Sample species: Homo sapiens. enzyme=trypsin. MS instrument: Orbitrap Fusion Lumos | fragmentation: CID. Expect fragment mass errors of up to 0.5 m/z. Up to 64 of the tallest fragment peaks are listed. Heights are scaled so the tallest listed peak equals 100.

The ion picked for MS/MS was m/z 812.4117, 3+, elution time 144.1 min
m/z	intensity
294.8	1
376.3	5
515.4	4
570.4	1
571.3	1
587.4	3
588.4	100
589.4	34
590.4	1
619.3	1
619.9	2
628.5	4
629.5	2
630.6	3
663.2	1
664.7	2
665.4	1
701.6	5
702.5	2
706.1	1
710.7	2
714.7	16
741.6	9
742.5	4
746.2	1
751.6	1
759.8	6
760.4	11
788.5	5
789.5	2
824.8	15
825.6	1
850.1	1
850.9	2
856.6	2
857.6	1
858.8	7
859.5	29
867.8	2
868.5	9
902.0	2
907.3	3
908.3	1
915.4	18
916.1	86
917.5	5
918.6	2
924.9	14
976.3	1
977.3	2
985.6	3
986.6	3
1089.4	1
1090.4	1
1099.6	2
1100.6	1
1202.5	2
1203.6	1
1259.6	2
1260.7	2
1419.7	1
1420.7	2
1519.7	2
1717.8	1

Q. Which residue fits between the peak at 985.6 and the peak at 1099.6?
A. The step is 114.0; asparagine (N) has residue mass 114.0 and matches it.

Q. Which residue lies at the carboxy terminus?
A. Lysine, K.

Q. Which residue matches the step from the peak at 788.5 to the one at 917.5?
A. Taking the difference yields 129.0, in agreement with glutamate (E), residue mass 129.0.

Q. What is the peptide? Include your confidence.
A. {"[TMT6plex]-GDILLDENC[Carbamidomethyl]C[Carbamidomethyl]VESLPDK[TMT6plex]": "high, 99%"}

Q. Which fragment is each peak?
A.
376.3	y_1
515.4	b_3
588.4	y_3
589.4	y_3+i
628.5	b_4
629.5	b_4+i
630.6	b_9²⁺
710.7	b_10²⁺
741.6	b_5
742.5	b_5+i
759.8	b_11²⁺
788.5	y_5
789.5	y_5+i
824.8	b_12²⁺
856.6	b_6
858.8	b_13-H2O²⁺
867.8	b_13²⁺
915.4	b_14-H2O²⁺
917.5	y_6
918.6	y_6+i
985.6	b_7
986.6	b_7+i
1099.6	b_8
1100.6	b_8+i
1259.6	b_9
1419.7	b_10

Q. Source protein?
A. Switch-associated protein 70 (SWAP70, Q9UH65), residues 252 to 268.

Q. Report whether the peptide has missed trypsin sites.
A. Count: 0.

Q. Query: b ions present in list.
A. b3, b4, b5, b6, b7, b8, b9, b10, b11, b12 and b13.

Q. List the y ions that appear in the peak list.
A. y1, y3, y5 and y6.